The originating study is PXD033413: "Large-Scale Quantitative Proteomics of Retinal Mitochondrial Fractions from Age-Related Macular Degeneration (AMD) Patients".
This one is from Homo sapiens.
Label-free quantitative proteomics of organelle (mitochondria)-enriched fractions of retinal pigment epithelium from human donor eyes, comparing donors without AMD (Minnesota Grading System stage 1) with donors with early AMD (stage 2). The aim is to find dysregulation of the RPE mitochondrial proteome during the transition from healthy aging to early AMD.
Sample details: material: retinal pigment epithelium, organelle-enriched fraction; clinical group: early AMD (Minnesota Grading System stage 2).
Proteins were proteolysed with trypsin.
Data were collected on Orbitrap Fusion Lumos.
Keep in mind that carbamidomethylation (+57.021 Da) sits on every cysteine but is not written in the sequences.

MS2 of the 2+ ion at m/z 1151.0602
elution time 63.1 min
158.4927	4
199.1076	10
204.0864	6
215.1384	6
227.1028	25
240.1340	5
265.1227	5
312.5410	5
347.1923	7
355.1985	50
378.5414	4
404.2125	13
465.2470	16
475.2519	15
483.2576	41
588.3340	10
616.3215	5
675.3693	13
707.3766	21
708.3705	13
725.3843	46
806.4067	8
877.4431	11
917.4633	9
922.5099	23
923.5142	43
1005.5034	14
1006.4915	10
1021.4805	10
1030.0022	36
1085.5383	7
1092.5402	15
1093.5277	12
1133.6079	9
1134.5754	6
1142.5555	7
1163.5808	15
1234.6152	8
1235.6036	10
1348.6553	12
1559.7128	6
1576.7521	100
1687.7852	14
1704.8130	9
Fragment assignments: 347.1923 [y3 +AEK], 404.2125 [y4 +G], 475.2519 [y5 +A], 588.3340 [y6 +L], 675.3693 [y7 +S], 806.4067 [y8 +M], 877.4431 [y9 +A], 1005.5034 [y11 +GA], 1092.5402 [y12 +S], 1163.5808 [y13 +A], 1234.6152 [y14 +A], 1348.6553 [y15 +N], 1576.7521 [y17 +PM], 1704.8130 [y18 +Q], 1030.0022 [y21++ +PEK], 725.3843 [b6], 1559.7128 [y17-NH3], 1687.7852 [y18-NH3], 1021.4805 [y21-NH3++], 707.3766 [b6-H2O], 215.1384 [a2], 1142.5555 [parent-NH3++], 199.1076 [internal EP-CO], 227.1028 [internal EP], 355.1985 [internal PEK], 483.2576 [internal PEKQ]
Sequences that fit:
#1 LEPEKQPMNAASGAAMSLAGAEK | secure, 99%
Mods: none
Calculated monoisotopic mass: 2300.1141 Da
Intensity explained: 73%
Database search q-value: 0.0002
Protein: Amino acid transporter heavy chain SLC3A2 (SLC3A2, P08195)
Organism: Homo sapiens
Neutral mass: 2300.106 Da
Order not fixed by the main ion series: L1-E2, P3-K5, P7-M8, G13-A14, A21-K23